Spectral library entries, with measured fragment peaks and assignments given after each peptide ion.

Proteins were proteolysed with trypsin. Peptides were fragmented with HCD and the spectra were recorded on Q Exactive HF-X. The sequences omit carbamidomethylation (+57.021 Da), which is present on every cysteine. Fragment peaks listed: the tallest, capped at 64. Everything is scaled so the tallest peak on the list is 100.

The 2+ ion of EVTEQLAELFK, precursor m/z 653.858
'101.073','8' = immonium Q
'102.057','13' = a(1)
'110.073','5'
'120.083','13' = immonium F
'129.104','13' = y(1)-H2O
'130.088','11' = y(1)-NH3
'136.078','14'
'147.115','26' = y(1)
'156.104','5'
'169.136','5'
'183.115','30'
'185.095','4'
'187.147','7'
'197.131','6'
'201.090','5' = AE internal
'201.126','100' = a(2)
'203.106','18' = TE-CO internal
'211.111','17' = b(2)-H2O
'213.090','9' = TE-H2O internal
'215.142','5'
'217.140','5'
'229.122','25' = b(2)
'231.101','27' = TE internal
'240.101','6' = EQ-H2O internal
'242.154','4' = QL internal
'245.135','4'
'258.112','7' = EQ internal
'259.108','8'
'276.174','4' = y(2)-H2O
'294.149','9'
'294.185','28' = y(2)
'312.160','24' = b(3)-H2O
'314.175','12' = LAE internal
'330.171','4' = b(3)
'341.151','5' = TEQ-H2O internal
'353.187','4'
'359.161','16' = TEQ internal
'407.271','19' = y(3)
'415.748','4' = y(7)-H2O^2+
'423.193','9'
'424.231','4'
'425.207','4'
'441.204','7' = b(4)-H2O
'472.247','4' = TEQL internal
'518.304','3' = y(4)-H2O
'536.316','17' = y(4)
'547.862','3'
'551.252','3'
'569.263','5' = b(5)-H2O
'574.331','8'
'607.354','35' = y(5)
'633.345','4'
'672.330','5'
'682.349','4' = b(6)-H2O
'720.439','32' = y(6)
'746.432','6'
'830.487','4' = y(7)-H2O
'831.474','17' = y(7)-NH3
'848.499','25' = y(7)
'893.504','7'
'938.616','9'
'959.531','4' = y(8)-H2O
'977.543','16' = y(8)
'1078.592','32' = y(9)
Estimated confidence: 99%

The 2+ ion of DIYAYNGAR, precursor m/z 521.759
'102.057','15'
'110.073','10'
'120.083','15'
'122.073','7'
'129.104','37'
'130.088','16'
'136.078','58' = immonium Y
'147.115','28'
'150.068','6'
'155.084','30'
'167.095','28'
'173.095','18'
'174.089','6'
'175.122','8' = y(1)
'178.064','29'
'183.079','21'
'183.115','7'
'186.090','8'
'187.147','14'
'189.090','6'
'195.091','100'
'201.126','98' = a(2)
'202.085','8'
'207.116','14'
'215.142','7'
'218.153','17'
'229.122','18' = b(2)
'235.111','9'
'249.163','8'
'258.112','9'
'275.212','7'
'297.124','17'
'331.238','9'
'342.161','31'
'371.197','7'
'384.156','6'
'392.186','6' = b(3)
'417.226','11' = y(4)
'430.751','10'
'459.299','11'
'460.296','20'
'487.293','9'
'493.284','7'
'504.276','24'
'518.272','6'
'531.333','28'
'537.819','11'
'580.292','37' = y(5)
'581.332','10'
'588.344','13'
'624.854','8'
'644.419','16'
'651.330','42' = y(6)
'686.382','6'
'689.392','8'
'701.430','21'
'712.351','12'
'773.463','12'
'814.395','59' = y(7)
'825.443','6'
'848.500','44'
'860.495','32'
'899.513','5'
'973.582','8'
Estimated confidence: 99%